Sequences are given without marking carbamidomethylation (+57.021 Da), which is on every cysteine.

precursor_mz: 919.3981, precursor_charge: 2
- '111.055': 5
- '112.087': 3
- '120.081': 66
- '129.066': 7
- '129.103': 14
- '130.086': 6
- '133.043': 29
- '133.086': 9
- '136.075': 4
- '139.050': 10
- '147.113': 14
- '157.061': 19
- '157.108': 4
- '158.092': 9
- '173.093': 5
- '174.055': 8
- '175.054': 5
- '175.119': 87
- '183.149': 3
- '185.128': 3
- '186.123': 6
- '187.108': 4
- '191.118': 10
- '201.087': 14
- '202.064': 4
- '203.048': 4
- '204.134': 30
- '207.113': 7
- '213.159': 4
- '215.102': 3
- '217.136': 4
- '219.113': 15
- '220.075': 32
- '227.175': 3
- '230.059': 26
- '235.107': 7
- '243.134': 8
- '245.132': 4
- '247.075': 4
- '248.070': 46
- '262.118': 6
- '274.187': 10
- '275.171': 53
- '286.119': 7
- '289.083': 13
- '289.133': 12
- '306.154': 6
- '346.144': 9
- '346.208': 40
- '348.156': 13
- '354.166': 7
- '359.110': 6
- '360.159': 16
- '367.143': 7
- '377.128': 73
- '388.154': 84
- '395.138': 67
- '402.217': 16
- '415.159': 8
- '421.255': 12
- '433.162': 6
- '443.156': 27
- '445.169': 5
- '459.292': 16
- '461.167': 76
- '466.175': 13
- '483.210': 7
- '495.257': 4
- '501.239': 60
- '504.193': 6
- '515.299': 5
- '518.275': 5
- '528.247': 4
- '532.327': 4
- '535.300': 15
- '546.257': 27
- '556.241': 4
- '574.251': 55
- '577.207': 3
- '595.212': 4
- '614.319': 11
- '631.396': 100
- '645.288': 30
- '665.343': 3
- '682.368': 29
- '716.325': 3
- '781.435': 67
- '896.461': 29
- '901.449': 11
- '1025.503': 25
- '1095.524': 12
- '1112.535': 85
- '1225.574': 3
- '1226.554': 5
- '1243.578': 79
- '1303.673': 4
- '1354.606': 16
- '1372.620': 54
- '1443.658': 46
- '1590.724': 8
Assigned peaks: y1+ +R (175.119), y2+ +V (274.187), y3+ +F (421.255), y4+ +N (535.300), y5+ +F (682.368), y6+ +V (781.435), y7+ +D (896.461), y8+ +E (1025.503), y9+ +S (1112.535), y10+ +M (1243.578), y11+ +E (1372.620), y12+ +A (1443.658), y13+ +F (1590.724), b2+ +CS (248.070), b3+ +F (395.138), b4+ +A (466.175), y1-H2O+ (157.108), y1-NH3+ (158.092), y4-NH3+ (518.275), y5-NH3+ (665.343), y10-H2O+ (1225.574), y10-NH3+ (1226.554), y11-H2O+ (1354.606), b2-H2O+ (230.059), b3-H2O+ (377.128), b5-H2O+ (577.207), a1+ (133.043), a2+ (220.075), a3+ (367.143), internal AE-CO (173.093), internal DV-CO (187.108), internal FA-CO (191.118), internal AE (201.087), internal SF-CO (207.113), internal DV (215.102), internal FA (219.113), internal SF (235.107), internal FN (262.118), internal FAE (348.156), imm. R-NH3 (112.087), imm. F (120.081)
Top candidate: CSFAEMSEDVFNFVR
Confidence in the match: confident, 99%
PTMs: only the fixed ones | Formula: C80H116N20O26S2 | Monoisotopic mass: 1836.7811 Da | Precursor error: +0.3 ppm | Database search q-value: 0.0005

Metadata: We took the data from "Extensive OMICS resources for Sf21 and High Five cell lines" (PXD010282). Species in the dataset: Spodoptera frugiperda and Trichoplusia ni. Proteogenomic resource study building genome assemblies and gene predictions for the insect cell lines Sf21 (Spodoptera frugiperda) and High Five (Trichoplusia ni). Deep proteomes of each cell line were acquired to validate predicted genes; there is no experimental treatment. The protein sample was treated with trypsin for digestion. The software merged each recognised isotope cluster into one peak at charge 1.